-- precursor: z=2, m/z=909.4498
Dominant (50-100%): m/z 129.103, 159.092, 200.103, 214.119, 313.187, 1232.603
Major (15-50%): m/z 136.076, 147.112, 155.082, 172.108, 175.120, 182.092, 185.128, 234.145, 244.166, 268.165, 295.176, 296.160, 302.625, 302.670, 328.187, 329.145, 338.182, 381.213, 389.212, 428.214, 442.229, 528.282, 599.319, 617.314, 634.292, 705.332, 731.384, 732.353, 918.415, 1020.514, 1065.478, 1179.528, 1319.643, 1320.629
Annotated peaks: {"147.112": "y(1)+", "234.145": "y(2)+", "381.213": "y(3)+", "528.282": "y(4)+", "599.319": "y(5)+", "1232.603": "y(11)+", "1319.643": "y(12)+", "200.103": "b(2)+", "313.187": "b(3)+", "129.103": "y(1)-H2O+", "182.092": "b(2)-H2O+", "295.176": "b(3)-H2O+", "296.160": "b(3)-NH3+", "172.108": "a(2)+", "185.128": "internal-AI", "634.292": "internal-PDGQHV", "159.092": "Imm-W"}
Rank 1: QAIWSPDGQHVAFFSK
Est. probability: 99%
Runners-up: none
Calculated mass: 1816.8897 Da
Share of listed intensity explained: 54%
Backbone bonds with an ion: 9 of 15
Taxon: Echinococcus multilocularis

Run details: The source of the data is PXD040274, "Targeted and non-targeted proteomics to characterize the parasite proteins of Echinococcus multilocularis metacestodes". The sample comes from Echinococcus multilocularis. Sample details: material: metacestode vesicle tissue; method: nanoLC C18, Q Exactive, data-dependent label-free. The peptides result from digestion with trypsin. The data were collected using HCD fragmentation.